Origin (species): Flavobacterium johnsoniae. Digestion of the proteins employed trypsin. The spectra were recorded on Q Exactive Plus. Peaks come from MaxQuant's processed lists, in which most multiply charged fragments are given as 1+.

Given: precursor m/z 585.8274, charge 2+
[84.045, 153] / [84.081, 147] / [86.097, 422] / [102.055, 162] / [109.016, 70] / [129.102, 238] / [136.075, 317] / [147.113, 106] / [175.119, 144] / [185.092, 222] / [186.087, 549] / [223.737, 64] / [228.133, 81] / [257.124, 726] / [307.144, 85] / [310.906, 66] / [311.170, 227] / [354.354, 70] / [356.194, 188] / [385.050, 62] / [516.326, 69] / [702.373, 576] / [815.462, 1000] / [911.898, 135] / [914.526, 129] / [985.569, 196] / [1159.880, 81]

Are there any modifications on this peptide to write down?
Yes, the peptide carries deamidation on N6.

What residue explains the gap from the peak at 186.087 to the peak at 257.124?
The match is alanine (A): gap 71.037, residue mass 71.037.

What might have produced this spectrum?
- ANAVLN(+0.98)ALVER: 90%

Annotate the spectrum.
- imm E-18, 84.045
- imm L/I, 86.097
- imm E, 102.055
- y1, 175.119
- b2, 186.087
- b3, 257.124
- b4, 356.194
- y6, 702.373
- y7, 815.462
- y8, 914.526
- y9, 985.569

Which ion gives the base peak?
Ion: y7. m/z: 815.462. Corresponds to the last 7 residues (LNALVER), charge 1+.

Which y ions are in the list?
y1, y6, y7, y8 and y9.

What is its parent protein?
Thrombospondin type 3 repeat-containing protein (SAMN05444388_109118, A0A1M5S404), residues 431 to 441 (shared; other genes: 1).

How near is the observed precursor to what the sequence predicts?
Theoretical m/z = 585.8275, thus error = -0.2 ppm.